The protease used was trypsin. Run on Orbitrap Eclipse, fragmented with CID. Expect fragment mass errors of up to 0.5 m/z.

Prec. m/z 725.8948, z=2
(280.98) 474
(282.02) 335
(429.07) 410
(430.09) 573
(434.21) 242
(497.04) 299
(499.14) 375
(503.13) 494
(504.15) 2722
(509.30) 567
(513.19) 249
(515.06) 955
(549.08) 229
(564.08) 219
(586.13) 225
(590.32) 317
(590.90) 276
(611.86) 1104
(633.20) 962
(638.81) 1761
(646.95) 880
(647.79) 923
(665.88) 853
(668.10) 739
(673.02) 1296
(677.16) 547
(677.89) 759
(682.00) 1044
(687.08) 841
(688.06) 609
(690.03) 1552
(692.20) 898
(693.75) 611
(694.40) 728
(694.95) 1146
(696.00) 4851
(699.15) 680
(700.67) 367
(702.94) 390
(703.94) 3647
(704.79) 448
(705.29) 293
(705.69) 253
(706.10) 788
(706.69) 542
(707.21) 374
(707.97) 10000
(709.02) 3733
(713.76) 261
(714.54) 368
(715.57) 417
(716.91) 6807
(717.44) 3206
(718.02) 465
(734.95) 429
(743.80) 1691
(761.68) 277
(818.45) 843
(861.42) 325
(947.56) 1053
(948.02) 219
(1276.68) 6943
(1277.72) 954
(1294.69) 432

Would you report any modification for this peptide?
Yes, this peptide carries a TMTpro tag on the N-terminus.

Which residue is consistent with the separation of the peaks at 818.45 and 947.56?
Observed 129.11, residue mass 129.04, matched to glutamate (E).

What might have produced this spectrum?
(tmtpro)-ERVEEITDR (probable, 95%)

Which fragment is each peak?
y4 at 504.15, y5 at 633.20, y7 at 861.42, y8(2+) at 509.30, b1 at 434.21, b2 at 590.32, b4 at 818.45, b5 at 947.56, b8 at 1276.68, b8(2+) at 638.81, precursor-H2O(2+) at 716.91, b8 13C at 1277.72

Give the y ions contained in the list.
y4, y5, y7 and y8.

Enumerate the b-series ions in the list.
b1, b2, b4, b5 and b8.

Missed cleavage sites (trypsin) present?
The enzyme failed to cut after R2, giving a count of 1.